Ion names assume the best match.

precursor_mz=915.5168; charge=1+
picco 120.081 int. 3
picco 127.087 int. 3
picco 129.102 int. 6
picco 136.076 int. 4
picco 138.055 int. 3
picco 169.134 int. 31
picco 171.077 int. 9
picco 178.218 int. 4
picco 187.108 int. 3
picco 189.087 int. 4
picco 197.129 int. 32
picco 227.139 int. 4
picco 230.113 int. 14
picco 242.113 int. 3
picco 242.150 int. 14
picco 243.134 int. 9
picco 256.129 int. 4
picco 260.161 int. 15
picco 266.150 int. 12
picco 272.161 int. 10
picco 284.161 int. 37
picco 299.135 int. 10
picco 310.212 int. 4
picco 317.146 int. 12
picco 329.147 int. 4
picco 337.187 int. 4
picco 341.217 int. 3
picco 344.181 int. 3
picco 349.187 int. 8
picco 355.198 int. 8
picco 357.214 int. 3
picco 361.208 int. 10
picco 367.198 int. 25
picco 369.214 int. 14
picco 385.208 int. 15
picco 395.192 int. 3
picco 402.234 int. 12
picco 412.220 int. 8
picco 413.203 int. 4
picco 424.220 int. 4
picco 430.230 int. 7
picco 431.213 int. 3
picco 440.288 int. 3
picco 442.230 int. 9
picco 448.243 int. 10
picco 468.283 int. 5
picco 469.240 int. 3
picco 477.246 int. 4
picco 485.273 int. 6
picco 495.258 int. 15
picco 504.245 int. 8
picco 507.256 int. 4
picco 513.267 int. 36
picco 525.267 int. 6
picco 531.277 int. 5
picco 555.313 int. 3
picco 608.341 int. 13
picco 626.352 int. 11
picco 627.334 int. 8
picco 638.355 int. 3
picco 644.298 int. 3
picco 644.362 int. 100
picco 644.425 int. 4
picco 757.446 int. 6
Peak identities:
242.150  y2-18
260.161  y2
266.150  PVS-18 internal
272.161  b3
284.161  PVS internal
299.135  STQ-18 internal
310.212  IPV internal
317.146  STQ internal
341.217  a4
361.208  y3
369.214  b4
385.208  PVST internal
430.230  y4-18
431.213  y4-17
440.288  a5
448.243  y4
468.283  b5
513.267  PVSTQ internal
555.313  b6
626.352  y6-18
627.334  y6-17
638.355  b7-18
644.362  y6
757.446  y7
Call: SAIPVSTQL
Estimated probability: 99%
Molecular formula: C40H70N10O14 | Bond coverage: 6 of 8 | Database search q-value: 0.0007 | Protein: Protein bicaudal C homolog 1 (BICC1, Q9H694) | Protein positions: 281-289 | Species: Homo sapiens | Observed mass: 914.510 Da | Order not fixed by the main ion series: S1-A2, Q8-L9

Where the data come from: organism=Homo sapiens. Enzyme field: none; sample not digested. The instrument in this experiment was Orbitrap Fusion Lumos; ions were fragmented by HCD.